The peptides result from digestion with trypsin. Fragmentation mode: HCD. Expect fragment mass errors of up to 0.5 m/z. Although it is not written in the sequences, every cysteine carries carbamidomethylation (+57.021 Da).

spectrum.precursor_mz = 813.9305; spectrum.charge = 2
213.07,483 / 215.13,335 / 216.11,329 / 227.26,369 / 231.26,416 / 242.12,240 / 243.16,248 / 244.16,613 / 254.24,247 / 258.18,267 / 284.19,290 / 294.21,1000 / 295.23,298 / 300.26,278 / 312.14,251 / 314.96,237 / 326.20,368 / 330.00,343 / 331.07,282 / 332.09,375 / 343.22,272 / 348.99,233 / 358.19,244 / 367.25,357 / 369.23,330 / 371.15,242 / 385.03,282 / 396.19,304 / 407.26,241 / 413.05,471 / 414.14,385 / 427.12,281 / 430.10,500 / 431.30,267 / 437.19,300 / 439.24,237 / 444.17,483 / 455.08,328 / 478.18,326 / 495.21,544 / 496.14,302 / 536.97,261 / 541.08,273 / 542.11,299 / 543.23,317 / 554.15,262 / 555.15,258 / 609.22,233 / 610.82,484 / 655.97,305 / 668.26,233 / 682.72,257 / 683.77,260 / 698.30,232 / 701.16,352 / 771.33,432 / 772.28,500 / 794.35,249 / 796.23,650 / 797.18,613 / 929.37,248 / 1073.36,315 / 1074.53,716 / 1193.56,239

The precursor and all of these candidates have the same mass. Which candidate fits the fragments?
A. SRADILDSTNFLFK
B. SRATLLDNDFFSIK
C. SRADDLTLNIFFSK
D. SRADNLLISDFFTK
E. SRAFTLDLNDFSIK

Result: A, SRADILDSTNFLFK. Matched b and y ions per candidate: 13 for A, 2 for B, 5 for C, 5 for D and 4 for E.

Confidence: 99%
Peak assignments:
y2 +FK	294.21
y3 +L	407.26
y4 +F	554.15
y5 +N	668.26
b2 +SR	244.16
b3 +A	314.96
b4 +D	430.10
b5 +I	543.23
b7 +LD	771.33
b10 +STN	1073.36